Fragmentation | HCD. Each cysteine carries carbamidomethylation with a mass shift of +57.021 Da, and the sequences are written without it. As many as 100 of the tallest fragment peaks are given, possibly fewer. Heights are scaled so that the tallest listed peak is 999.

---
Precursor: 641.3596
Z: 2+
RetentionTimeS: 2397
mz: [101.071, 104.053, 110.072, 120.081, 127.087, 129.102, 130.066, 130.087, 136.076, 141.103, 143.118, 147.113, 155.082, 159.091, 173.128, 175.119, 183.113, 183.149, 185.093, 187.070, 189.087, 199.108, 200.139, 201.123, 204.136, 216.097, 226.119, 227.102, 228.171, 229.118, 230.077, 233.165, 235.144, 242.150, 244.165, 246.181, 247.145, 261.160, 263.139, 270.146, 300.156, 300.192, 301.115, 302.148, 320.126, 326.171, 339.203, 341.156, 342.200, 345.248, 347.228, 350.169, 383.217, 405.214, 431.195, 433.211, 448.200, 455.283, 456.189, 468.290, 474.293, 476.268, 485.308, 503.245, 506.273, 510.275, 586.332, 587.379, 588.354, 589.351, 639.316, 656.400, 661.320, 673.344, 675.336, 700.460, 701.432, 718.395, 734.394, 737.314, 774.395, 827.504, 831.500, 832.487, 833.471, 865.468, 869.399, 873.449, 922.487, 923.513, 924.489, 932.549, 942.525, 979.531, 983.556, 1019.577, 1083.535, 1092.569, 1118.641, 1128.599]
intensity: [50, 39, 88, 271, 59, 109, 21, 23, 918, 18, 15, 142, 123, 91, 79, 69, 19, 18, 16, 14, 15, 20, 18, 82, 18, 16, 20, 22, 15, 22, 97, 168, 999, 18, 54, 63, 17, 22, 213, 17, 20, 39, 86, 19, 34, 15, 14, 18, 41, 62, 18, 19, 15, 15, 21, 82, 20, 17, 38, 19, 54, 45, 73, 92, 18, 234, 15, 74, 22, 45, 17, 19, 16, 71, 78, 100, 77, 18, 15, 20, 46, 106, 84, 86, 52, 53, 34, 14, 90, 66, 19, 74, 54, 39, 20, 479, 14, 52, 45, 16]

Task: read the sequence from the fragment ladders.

The neutral mass is 1280.705 Da for the 2+ precursor at m/z 641.3596.

From the C-terminus, the y series, with water plus one proton (19.018) as its origin:
y1 147.113: +128.095 = K
y2 246.181: +99.068 = V
y3 345.248: +99.067 = V
y4 474.293: +129.045 = E
y5 587.379: +113.086 = L/I
y6 700.460: +113.081 = L/I
y7 831.500: +131.040 = M
y8 932.549: +101.049 = T
y9 1019.577: +87.028 = S
y10 1118.641: +99.064 = V
Spacing between the final y ion and MH+: 163.07 = Y

For the b series, read from the N-terminus and start from a proton (1.007):
b2 263.139: +262.132 = a gap, perhaps V + Y
b3 350.169: +87.030 = S

Spectrum assigned to YVSTMILEVVK (calc. 1280.705 Da). Caveat: nothing in these steps tells L from I.

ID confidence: near certain, 99%
Assignments: 235.144 = a2, 136.076 = imm. Y, 1019.577 = y9, 263.139 = b2, 147.113 = y1, 129.102 = y1-H2O, 700.460 = y6, 831.500 = y7, 433.211 = b4-H2O, 201.123 = int(EV-CO), 587.379 = y5, 932.549 = y8, 246.181 = y2, 345.248 = y3, 474.293 = y4, 1118.641 = y10, 342.200 = int(LEV), 104.053 = imm. M, 320.126 = int(STM), 130.087 = y1-NH3, 229.118 = int(EV), 350.169 = b3, 455.283 = int(ILEV), 189.087 = int(ST), 228.171 = y2-H2O